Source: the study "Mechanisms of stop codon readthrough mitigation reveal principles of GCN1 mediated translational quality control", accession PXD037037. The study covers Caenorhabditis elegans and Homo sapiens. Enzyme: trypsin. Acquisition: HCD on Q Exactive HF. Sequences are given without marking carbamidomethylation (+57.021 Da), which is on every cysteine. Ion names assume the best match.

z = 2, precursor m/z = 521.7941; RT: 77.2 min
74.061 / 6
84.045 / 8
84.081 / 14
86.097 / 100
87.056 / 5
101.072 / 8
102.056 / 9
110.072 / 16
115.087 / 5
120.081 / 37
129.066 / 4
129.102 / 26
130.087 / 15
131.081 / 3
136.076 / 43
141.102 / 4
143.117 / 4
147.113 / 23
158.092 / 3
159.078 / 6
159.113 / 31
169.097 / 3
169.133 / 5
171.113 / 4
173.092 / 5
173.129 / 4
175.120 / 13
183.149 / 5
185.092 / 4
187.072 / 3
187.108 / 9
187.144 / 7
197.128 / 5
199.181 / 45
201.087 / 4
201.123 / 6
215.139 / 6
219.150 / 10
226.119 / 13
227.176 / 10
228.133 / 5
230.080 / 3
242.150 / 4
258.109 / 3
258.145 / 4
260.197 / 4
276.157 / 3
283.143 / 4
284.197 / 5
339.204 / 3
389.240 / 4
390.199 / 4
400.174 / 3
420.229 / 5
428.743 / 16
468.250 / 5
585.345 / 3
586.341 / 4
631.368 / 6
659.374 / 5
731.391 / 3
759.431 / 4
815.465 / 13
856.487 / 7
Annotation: 86.097 is L/I immonium, 159.113 is a2, 129.102 is y1-H2O, 147.113 is y1, 428.743 is y7^2, 130.087 is y1-NH3, 84.081 is K-NH3 immonium, 102.056 is E immonium, 187.108 is b2, 101.072 is Q immonium, 84.045 is E-H2O immonium, 856.487 is y7, 631.368 is y5, 420.229 is y7-NH3^2, 389.240 is y3, 759.431 is y6, 258.145 is y2-H2O, 339.204 is int. PQL, 169.097 is b2-H2O, 276.157 is y2
Likeliest peptide: SVPQLELEK, 99%
Modifications: none
Formula: C46H79N11O16
Theoretical neutral mass: 1041.5706 Da
Bond coverage: 6 of 8
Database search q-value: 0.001
Order not fixed by the main ion series: S1-V2, L5-E6